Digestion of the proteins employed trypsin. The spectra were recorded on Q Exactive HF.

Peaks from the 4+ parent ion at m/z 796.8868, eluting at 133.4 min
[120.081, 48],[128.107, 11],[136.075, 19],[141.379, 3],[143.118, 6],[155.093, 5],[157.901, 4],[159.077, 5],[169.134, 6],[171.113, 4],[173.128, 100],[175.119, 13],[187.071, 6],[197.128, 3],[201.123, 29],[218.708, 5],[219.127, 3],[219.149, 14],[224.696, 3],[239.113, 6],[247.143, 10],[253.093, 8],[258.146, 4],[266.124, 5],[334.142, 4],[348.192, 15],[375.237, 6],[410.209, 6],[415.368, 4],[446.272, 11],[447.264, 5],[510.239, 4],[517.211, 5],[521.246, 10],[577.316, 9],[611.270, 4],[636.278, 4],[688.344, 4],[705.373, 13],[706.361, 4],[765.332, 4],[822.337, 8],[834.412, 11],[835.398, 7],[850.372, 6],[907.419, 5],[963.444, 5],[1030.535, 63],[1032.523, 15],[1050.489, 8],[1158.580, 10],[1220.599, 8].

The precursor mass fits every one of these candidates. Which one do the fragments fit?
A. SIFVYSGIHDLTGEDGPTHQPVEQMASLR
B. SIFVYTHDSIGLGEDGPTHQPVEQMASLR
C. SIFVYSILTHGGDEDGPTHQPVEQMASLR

Answer: B (SIFVYTHDSIGLGEDGPTHQPVEQMASLR). Looking at matched b and y ions, we get 11 for A, 14 for B and 11 for C.

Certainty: 99%
Peak labels: F immonium = 120.08, Y immonium = 136.08, internal IG-CO = 143.12, internal AS = 159.08, internal PV-CO = 169.13, internal IG = 171.11, a2 = 173.13, y1 = 175.12, internal GE = 187.07, internal PV = 197.13, b2 = 201.12, internal FV-CO = 219.15, internal TH = 239.11, internal FV = 247.14, internal HD = 253.09, internal SIG = 258.15, internal HQ = 266.12, b3 = 348.19, y3 = 375.24, internal FVY = 410.21, y4 = 446.27, b4 = 447.26, y5 = 577.32, y6-NH3 = 688.34, y6 = 705.37, y7 = 834.41, b8 = 963.44, y9 = 1030.54, b9 = 1050.49, y10 = 1158.58, b11 = 1220.60